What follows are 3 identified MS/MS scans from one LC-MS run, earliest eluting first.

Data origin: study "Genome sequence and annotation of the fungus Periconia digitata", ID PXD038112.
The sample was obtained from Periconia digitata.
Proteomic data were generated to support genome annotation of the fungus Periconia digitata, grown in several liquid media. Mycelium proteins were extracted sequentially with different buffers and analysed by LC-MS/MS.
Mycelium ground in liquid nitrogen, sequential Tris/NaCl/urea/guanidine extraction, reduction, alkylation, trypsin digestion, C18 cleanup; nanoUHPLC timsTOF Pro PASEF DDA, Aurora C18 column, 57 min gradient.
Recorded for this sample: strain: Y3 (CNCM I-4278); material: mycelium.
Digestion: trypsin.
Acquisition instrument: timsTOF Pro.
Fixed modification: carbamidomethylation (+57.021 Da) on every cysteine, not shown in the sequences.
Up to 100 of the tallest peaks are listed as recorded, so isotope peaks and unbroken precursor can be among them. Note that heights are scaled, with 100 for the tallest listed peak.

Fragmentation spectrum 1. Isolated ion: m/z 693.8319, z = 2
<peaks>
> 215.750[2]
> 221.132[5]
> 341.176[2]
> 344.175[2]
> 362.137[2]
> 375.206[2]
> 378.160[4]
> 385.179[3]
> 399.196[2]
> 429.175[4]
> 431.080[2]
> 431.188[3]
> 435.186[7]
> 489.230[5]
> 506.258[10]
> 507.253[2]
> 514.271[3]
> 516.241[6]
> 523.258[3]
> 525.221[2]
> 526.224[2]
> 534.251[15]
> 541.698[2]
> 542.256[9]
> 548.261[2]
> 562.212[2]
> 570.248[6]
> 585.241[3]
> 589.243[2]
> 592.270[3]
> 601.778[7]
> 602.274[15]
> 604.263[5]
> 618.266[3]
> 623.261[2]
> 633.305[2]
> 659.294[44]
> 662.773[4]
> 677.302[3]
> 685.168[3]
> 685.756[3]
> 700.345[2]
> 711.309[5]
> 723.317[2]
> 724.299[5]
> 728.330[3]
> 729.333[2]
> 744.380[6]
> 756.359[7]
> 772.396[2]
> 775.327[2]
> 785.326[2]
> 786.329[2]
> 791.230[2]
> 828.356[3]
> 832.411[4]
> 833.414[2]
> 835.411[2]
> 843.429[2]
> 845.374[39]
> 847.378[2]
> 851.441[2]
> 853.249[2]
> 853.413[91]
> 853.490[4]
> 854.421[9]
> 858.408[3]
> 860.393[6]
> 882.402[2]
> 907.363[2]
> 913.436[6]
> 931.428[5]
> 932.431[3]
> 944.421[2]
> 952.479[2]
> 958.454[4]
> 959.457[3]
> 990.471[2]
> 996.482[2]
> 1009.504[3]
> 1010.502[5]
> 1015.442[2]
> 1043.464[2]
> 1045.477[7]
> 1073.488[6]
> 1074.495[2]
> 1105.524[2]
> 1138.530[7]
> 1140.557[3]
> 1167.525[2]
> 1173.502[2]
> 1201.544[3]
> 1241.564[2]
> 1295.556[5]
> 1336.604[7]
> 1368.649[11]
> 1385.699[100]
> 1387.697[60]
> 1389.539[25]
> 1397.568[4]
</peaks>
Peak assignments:
y3 +DHK 399.196
y6 +PPY 756.359
y7 +P 853.413
y8 +V 952.479
y9 +G 1009.504
y10 +E 1138.530
b3 +TFE 378.160
b4 +G 435.186
b5 +V 534.251
y7-H2O 835.411
b5-H2O 516.241
a5 506.258
internal PPPYD 570.248
y7 isotope 854.421
Sequences that fit:
- TFEGVPPPYDHK: 0.99
Precursor mass error: -8.9 ppm
Share of listed intensity explained: 24%
Bond coverage: 6 of 11
Organism: Periconia digitata
Observed mass: 1385.649 Da
Order taken from the database: T1-F2, P7-Y9, D10-K12

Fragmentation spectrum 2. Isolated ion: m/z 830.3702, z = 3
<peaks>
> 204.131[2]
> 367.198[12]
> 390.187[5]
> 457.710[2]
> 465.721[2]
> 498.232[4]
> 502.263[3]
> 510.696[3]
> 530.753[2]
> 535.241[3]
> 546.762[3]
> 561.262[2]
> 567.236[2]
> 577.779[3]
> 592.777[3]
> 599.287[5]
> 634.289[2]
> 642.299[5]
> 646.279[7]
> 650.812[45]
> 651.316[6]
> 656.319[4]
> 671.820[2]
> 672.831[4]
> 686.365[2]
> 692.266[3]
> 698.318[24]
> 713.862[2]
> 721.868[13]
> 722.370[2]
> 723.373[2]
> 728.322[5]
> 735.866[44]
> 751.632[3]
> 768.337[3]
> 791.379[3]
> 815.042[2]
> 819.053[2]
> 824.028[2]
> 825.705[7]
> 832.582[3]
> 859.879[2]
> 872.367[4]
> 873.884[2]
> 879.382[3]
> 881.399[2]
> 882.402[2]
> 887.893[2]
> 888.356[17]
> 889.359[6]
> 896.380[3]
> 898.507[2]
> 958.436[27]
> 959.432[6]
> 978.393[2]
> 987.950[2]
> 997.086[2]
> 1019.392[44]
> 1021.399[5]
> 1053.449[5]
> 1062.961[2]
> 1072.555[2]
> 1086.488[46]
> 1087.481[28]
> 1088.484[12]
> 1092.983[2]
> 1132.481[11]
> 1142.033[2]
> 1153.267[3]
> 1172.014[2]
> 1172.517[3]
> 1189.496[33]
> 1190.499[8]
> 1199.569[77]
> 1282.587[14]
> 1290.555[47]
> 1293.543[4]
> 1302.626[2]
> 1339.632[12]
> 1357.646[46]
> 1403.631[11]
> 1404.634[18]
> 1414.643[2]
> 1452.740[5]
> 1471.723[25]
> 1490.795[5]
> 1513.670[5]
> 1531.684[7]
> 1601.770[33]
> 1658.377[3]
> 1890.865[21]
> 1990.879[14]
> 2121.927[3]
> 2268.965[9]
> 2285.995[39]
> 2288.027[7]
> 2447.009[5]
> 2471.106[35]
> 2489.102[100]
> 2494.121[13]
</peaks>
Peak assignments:
y2 +GK 204.131
y3 +Y 367.198
y4 +M 498.232
y5 +T 599.287
y6 +E 728.322
y7 +C 888.356
y8 +M 1019.392
y9 +I 1132.481
y10 +G 1189.496
y11 +T 1290.555
y12 +I 1403.631
y13 +Q 1531.684
b7 698.318
b9 +PY 958.436
b10 +Q 1086.488
b11 +I 1199.569
b12++ +T 650.812
b13 +G 1357.646
b14++ +I 735.866
b15 +M 1601.770
b16++ +C 881.399
b17 +E 1890.865
b20 +TMY 2285.995
b21++ +G 1172.014
y13-H2O 1513.670
y15-NH3++ 887.893
b10-NH3++ 535.241
b12-H2O 1282.587
b12-NH3++ 642.299
b13-H2O 1339.632
b14-H2O 1452.740
b18-NH3++ 987.950
b19-NH3++ 1053.449
b20-NH3 2268.965
p 2489.102
internal PYQI 502.263
b12++ isotope 651.316
y7 isotope 889.359
b9 isotope 959.432
b21++ isotope 1172.517
y10 isotope 1190.499
y12 isotope 1404.634
Sequences that fit:
- RPASNGDPYQITGIMCETMYGK: 0.99
Precursor mass error: -11.9 ppm
Share of listed intensity explained: 74%
Bond coverage: 14 of 21
Organism: Periconia digitata
Observed mass: 2488.089 Da
Order taken from the database: R1-D7, P8-Y9

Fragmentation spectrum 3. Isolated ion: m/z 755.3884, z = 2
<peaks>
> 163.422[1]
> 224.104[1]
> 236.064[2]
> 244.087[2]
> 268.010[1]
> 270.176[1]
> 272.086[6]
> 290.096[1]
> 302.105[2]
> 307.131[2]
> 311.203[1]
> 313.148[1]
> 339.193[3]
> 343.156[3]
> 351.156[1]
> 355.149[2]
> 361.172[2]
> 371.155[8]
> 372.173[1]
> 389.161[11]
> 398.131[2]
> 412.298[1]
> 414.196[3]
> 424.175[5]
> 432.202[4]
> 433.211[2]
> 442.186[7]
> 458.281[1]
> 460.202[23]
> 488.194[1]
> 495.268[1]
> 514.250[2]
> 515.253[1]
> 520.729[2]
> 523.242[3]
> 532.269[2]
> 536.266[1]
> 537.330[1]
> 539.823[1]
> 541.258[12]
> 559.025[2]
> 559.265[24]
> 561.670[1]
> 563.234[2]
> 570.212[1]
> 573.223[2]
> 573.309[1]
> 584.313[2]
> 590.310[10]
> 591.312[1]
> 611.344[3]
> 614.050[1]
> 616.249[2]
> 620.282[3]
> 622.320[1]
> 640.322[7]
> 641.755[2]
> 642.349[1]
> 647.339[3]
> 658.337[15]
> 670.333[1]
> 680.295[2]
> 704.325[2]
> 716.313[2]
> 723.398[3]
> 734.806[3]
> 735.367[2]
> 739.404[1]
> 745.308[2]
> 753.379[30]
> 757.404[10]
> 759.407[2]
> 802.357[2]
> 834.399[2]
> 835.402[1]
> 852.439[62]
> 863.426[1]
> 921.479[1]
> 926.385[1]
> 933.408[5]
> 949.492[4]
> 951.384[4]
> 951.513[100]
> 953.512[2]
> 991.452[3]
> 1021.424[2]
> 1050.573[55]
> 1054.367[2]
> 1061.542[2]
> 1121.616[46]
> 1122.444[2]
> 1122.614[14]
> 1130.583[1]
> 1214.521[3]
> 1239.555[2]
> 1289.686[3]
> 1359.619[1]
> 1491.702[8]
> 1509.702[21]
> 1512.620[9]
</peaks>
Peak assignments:
y5 590.310
y6 +Y 753.379
y7 +V 852.439
y8 +V 951.513
y9 +V 1050.573
y10 +A 1121.616
b3 +DSS 290.096
b4 +V 389.161
b5 +A 460.202
b6 +V 559.265
b7 +V 658.337
b8 +V 757.404
y6-H2O 735.367
y12-H2O 1289.686
b3-H2O 272.086
b4-H2O 371.155
b5-H2O 442.186
b6-H2O 541.258
b7-H2O 640.322
b8-H2O 739.404
b11-H2O 1130.583
a4 361.172
y5 isotope 591.312
y10 isotope 1122.614
Sequences that fit:
- DSSVAVVVYDITNK: 0.99
Precursor mass error: -6.6 ppm
Share of listed intensity explained: 71%
Bond coverage: 7 of 13
Organism: Periconia digitata
Observed mass: 1508.762 Da
Order taken from the database: D1-S3, D10-K14